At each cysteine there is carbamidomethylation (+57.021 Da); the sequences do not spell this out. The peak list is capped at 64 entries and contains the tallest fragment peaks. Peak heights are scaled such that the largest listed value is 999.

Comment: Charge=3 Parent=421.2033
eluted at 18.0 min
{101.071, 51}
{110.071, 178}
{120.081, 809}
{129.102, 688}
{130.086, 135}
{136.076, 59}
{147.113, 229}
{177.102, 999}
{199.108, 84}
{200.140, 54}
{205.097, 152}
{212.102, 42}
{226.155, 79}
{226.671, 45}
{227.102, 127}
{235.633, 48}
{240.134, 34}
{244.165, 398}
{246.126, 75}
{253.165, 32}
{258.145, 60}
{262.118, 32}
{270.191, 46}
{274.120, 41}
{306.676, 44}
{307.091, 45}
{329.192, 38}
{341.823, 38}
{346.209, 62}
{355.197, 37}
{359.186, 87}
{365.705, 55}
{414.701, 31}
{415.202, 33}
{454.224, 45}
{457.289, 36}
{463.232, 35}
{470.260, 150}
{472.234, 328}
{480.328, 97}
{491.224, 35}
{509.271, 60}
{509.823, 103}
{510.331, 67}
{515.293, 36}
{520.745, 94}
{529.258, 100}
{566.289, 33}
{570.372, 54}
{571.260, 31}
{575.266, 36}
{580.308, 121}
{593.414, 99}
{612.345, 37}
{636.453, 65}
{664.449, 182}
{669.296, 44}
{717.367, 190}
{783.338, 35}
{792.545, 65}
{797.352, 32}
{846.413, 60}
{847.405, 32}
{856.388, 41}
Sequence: GFNPEHAYAQK
Probability correct: 0.99
PTMs: none | Molecular formula: C57H80N16O17 | Precursor error: -0.5 ppm | Share of listed intensity explained: 67% | Bonds covered: 8 of 10 | Source protein: Uncharacterized protein (NEZAVI_LOCUS12840, A0A9P0HLX6) | Stretches of unproven order: G1-F2, A9-Q10
Ions assigned: 101.071 -> imm Q | 110.071 -> imm H | 120.081 -> imm F | 129.102 -> y1-H2O | 130.086 -> y1-NH3 | 136.076 -> imm Y | 147.113 -> y1 | 177.102 -> a2 | 199.108 -> int(PE-CO) | 205.097 -> b2 | 212.102 -> int(NP) | 227.102 -> int(PE) | 258.145 -> y2-NH3 | 262.118 -> int(FN) | 346.209 -> y3 | 359.186 -> y6 2+ | 414.701 -> y7-H2O 2+ | 415.202 -> precursor-H2O 3+ | 463.232 -> y8-H2O 2+ | 472.234 -> y8 2+ | 509.271 -> y4 | 520.745 -> y9-NH3 2+ | 529.258 -> y9 2+ | 580.308 -> y5 | 669.296 -> int(PEHAYA) | 717.367 -> y6 | 846.413 -> y7

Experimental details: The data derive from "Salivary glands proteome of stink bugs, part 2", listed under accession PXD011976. The sample was obtained from Nezara viridula. Sample details: material: salivary glands; sex and stage: mature female; extract: soluble protein extract, trypsin digest. The digestion used trypsin. Mass spectrometer used: Q Exactive Plus.